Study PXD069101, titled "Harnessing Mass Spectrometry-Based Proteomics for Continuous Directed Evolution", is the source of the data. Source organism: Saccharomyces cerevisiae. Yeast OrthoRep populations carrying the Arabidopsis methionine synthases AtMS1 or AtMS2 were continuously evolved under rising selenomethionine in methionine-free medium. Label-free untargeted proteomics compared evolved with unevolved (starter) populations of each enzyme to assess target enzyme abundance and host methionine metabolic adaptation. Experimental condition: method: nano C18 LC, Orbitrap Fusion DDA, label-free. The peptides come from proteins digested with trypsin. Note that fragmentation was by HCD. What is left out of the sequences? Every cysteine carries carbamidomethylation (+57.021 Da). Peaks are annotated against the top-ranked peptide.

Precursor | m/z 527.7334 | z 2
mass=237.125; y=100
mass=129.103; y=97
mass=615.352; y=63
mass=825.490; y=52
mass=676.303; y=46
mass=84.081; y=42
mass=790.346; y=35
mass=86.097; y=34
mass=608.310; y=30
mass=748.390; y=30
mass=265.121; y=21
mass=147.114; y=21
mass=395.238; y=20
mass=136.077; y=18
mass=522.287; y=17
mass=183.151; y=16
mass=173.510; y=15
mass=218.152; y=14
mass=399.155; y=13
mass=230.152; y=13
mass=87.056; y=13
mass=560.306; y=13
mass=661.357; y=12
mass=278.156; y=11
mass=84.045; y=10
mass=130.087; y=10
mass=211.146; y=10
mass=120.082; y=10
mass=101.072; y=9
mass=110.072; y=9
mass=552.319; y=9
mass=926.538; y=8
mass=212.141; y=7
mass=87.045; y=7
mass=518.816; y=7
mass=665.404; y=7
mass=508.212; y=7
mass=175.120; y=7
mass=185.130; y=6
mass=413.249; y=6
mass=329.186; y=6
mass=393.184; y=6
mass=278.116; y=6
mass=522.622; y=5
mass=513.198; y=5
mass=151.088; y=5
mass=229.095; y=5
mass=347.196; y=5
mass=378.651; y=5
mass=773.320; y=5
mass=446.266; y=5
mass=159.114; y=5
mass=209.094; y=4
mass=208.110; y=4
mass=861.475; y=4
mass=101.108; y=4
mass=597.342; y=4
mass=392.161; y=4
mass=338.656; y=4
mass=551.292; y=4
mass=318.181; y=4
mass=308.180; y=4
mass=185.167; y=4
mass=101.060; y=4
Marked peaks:
y1 +K	147.114
y2 +M	278.156
y3 +D	393.184
y4 +D	508.212
y6 +PA	676.303
y6++	338.656
y7 +N	790.346
b2 +TY	265.121
y1-H2O	129.103
y1-NH3	130.087
y7-NH3	773.320
a2	237.125
internal PADD	399.155
K-NH3 immonium	84.081
N immonium	87.056
K immonium	101.108
Y immonium	136.077
Ranking: {"TYNPADDMK": 0.99}
Chemical formula: C44H67N11O17S
Precursor mass error: +8.1 ppm
Intensity explained: 46%
From protein: Phosphoribosylformylglycinamidine synthase (ADE6, P38972)
Position in protein: 1073-1081
Species: Saccharomyces cerevisiae
Neutral mass: 1053.452 Da
Peptide ends: one end was not made by the enzyme